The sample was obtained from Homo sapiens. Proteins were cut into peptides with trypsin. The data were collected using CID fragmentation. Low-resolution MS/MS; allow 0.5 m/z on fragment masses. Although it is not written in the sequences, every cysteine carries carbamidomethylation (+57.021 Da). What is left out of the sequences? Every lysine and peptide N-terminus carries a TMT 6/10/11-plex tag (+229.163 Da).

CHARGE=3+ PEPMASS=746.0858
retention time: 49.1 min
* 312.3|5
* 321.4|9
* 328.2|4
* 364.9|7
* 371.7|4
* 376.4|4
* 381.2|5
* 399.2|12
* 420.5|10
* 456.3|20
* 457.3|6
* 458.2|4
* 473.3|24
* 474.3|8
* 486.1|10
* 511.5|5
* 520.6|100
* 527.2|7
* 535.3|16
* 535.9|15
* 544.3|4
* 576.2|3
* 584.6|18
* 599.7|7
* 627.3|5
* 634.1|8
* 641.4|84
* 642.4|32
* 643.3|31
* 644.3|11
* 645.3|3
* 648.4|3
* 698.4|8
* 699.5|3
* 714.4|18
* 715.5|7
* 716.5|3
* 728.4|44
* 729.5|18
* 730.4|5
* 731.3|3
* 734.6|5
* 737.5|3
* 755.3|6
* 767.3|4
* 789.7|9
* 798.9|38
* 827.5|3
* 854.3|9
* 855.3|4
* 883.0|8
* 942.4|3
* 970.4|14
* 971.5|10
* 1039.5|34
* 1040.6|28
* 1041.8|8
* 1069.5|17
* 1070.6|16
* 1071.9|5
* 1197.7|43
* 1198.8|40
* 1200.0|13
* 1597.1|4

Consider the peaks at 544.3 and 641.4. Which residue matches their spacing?
Peak-to-peak difference 97.1; matches proline (P), residue mass 97.1.

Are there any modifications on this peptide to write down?
No, nothing to report.

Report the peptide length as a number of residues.
Residue count: 17.

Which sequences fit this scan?
VEANVPMVQPDVSPAPK (0.99)

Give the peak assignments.
ion	m/z
y4++	321.4
y5++	364.9
y1	376.4
b6++	420.5
y2-NH3	456.3
y2-NH3 isotope	457.3
y2	473.3
y2 isotope	474.3
y8++	520.6
b8++	535.3
y3	544.3
y9++	584.6
y4	641.4
y4 isotope	642.4
a5	714.4
y5	728.4
y5 isotope	729.5
y6	827.5
y14++	854.3
b15++	883.0
b7	970.4
b7 isotope	971.5
y8	1039.5
y8 isotope	1040.6
b8	1069.5
b9	1197.7
b9 isotope	1198.8

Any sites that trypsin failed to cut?
Zero missed sites.

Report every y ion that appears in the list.
y1, y2, y3, y4, y5, y6, y8, y9 and y14.

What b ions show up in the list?
b6, b7, b8, b9 and b15.